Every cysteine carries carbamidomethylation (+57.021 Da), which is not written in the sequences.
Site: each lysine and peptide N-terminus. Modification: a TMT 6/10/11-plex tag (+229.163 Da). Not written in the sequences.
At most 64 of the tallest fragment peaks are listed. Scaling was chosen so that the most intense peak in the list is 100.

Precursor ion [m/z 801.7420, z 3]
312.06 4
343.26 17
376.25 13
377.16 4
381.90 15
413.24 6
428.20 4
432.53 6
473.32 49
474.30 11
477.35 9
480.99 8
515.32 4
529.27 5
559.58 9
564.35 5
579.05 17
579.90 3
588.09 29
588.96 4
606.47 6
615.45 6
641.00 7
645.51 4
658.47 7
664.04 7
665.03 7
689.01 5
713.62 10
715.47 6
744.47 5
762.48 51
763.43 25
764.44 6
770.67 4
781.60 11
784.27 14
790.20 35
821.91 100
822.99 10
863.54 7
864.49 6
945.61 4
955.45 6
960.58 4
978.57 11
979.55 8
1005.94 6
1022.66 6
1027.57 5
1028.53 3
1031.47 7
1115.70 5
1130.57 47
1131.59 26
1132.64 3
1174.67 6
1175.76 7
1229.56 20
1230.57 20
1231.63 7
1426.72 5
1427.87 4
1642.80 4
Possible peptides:
- IPCDSPQSDPVDTPTSTK [99%]
Elemental formula: C96[13C]8H169N23[15N]2O37S
Calculated monoisotopic mass: 2402.2041 Da
Matched intensity: 39%
Protein's organism: Homo sapiens
Stretches of unproven order: P2-D4, S5-Q7, P14-T15
Explained peaks:
343.26: b1
376.25: y1
377.16: y1 isotope
381.90: y5++
477.35: y2
564.35: y3
579.05: y9-H2O++
588.09: y9++
606.47: b9-H2O++
615.45: b9++
645.51: y10++
664.04: b10++
689.01: y11++
713.62: b11++
715.47: b4
762.48: y5
763.43: y5 isotope
863.54: y6
960.58: y7-H2O
978.57: y7
979.55: y7 isotope
1027.57: b7
1028.53: b7 isotope
1031.47: y17++
1174.67: y9
1229.56: b9

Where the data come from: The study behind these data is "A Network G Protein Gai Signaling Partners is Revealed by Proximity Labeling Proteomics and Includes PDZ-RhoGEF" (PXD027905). The sample originates from Homo sapiens. Protease: trypsin. Acquired on Orbitrap Fusion with CID. Fragments were measured at unit resolution, so match them within 0.5 m/z.